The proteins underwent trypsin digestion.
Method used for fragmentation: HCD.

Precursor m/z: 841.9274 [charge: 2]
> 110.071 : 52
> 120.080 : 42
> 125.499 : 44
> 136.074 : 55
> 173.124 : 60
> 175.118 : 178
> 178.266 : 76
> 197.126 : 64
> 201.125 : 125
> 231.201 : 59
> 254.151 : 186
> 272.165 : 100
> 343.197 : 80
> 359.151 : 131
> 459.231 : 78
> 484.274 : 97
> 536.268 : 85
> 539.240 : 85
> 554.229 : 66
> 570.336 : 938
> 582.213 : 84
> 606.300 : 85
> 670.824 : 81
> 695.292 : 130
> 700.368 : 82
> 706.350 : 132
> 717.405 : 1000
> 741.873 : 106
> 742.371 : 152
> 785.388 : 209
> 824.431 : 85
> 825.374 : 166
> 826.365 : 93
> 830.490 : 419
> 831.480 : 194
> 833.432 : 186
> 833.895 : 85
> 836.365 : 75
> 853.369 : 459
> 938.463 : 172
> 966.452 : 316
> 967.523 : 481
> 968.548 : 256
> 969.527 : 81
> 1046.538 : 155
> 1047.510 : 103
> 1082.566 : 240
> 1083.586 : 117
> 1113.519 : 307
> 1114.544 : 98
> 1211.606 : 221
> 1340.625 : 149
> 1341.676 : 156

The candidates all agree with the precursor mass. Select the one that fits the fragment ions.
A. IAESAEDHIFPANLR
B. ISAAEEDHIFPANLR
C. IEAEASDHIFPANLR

ISAAEEDHIFPANLR, choice B. Matched ions (b and y): 12 for A, 18 for B and 10 for C.

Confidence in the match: 99%
Identified fragments: y1 175.12, y5 570.34, y6 717.41, y7 830.49, y8++ 484.27, y9 1082.57, y10 1211.61, y10++ 606.30, y11++ 670.82, y12++ 706.35, y13++ 741.87, y14++ 785.39, b2 201.13, b3 272.17, b4 343.20, b8 853.37, b9 966.45, b10 1113.52, y6-NH3 700.37, b3-H2O 254.15, a8 825.37, a9 938.46, parent-NH3++ 833.43, imm H 110.07, imm F 120.08, y13++ 13C 742.37